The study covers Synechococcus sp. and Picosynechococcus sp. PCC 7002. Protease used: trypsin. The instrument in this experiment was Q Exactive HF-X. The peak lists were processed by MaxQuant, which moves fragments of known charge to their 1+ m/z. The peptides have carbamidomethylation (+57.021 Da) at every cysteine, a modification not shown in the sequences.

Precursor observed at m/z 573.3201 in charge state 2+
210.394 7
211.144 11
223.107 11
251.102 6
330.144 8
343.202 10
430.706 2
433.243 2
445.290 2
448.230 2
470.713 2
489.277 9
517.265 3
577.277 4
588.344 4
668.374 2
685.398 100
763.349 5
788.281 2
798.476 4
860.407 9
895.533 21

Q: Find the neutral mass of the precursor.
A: 1144.626 Da, found by subtracting 1.00728 from the m/z and multiplying the difference by 2.

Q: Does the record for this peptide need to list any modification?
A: No modification to report.

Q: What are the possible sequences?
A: YSPIPVSVQR
Certainty: high, 99%

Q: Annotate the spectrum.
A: 489.277 is y4, 588.344 is y5, 685.398 is y6, 343.202 is y6++, 798.476 is y7, 895.533 is y8, 251.102 is b2, 668.374 is y6-NH3, 330.144 is b3-H2O, 223.107 is a2, 211.144 is int(PI)